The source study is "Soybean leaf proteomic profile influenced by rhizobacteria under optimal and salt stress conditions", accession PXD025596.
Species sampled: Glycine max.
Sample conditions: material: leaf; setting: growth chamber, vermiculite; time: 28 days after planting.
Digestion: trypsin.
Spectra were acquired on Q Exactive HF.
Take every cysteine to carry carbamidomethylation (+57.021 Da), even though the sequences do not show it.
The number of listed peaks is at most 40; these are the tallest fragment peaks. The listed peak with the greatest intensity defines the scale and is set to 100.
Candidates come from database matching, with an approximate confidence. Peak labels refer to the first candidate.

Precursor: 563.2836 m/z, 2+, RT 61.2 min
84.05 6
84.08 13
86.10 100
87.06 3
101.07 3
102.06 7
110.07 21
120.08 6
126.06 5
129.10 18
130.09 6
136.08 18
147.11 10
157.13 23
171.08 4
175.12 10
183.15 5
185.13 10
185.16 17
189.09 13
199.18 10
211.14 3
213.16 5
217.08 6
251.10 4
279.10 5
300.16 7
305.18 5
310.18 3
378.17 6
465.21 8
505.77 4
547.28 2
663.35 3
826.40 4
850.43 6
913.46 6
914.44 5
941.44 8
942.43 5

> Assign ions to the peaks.
ion	m/z
y1	147.11
y3	305.18
y4	465.21
y6	663.35
y8	941.44
b2	185.13
b3	300.16
y1-H2O	129.10
y1-NH3	130.09
a2	157.13
int DY-CO	251.10
int DY	279.10
int DYV	378.17
immonium K-NH3	84.08
immonium L/I	86.10
immonium Y	136.08

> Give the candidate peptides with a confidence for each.
LADYVVCSAK
Assignment confidence: 99%

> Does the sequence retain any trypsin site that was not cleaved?
No missed cleavages.

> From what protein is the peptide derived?
Carbohydrate kinase PfkB domain-containing protein (LOC100802550, A0A368UHI5), residues 225 to 234.